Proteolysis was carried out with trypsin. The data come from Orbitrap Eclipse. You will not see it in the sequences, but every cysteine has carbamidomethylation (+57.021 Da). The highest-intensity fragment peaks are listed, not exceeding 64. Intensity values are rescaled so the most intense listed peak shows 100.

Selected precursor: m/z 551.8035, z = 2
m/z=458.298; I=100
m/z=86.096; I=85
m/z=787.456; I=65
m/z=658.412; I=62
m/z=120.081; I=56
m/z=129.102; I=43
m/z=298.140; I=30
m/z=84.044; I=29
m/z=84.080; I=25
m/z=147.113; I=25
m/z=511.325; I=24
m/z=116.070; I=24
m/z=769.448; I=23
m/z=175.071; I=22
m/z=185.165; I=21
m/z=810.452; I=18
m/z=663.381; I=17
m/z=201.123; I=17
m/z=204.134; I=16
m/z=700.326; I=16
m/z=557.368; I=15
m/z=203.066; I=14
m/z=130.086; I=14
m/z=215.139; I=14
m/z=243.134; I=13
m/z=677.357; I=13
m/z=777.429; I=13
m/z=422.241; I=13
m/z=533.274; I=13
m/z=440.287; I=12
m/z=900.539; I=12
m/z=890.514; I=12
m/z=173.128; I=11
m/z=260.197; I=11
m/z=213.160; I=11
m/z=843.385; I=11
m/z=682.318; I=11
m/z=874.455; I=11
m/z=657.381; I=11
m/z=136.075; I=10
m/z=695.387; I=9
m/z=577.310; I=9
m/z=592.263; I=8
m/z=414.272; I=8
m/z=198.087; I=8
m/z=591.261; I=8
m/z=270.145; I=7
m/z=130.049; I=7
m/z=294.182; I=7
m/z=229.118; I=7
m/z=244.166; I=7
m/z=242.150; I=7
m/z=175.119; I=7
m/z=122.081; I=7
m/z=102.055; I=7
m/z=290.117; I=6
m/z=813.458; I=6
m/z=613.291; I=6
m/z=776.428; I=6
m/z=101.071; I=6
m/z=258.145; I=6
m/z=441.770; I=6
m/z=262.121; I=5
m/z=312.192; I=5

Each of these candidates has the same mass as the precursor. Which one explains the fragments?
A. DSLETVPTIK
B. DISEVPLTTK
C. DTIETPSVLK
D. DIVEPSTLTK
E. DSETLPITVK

A, sequence DSLETVPTIK. Looking at matched b and y ions, we get 8 for A, 4 for B, 2 for C, 2 for D and 4 for E.

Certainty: very high
Fragment assignments:
84.04  immonium E-H2O
84.08  immonium K-NH3
86.10  immonium L/I
102.06  immonium E
129.10  y1-H2O
130.09  y1-NH3
147.11  y1
173.13  int SL-CO
175.07  a2
201.12  int SL
203.07  b2
215.14  int TI
243.13  int LE
260.20  y2
294.18  int PTI-H2O
298.14  b3-H2O
312.19  int PTI
440.29  y4-H2O
441.77  y8-H2O(2+)
458.30  y4
557.37  y5
658.41  y6
769.45  y7-H2O
787.46  y7
900.54  y8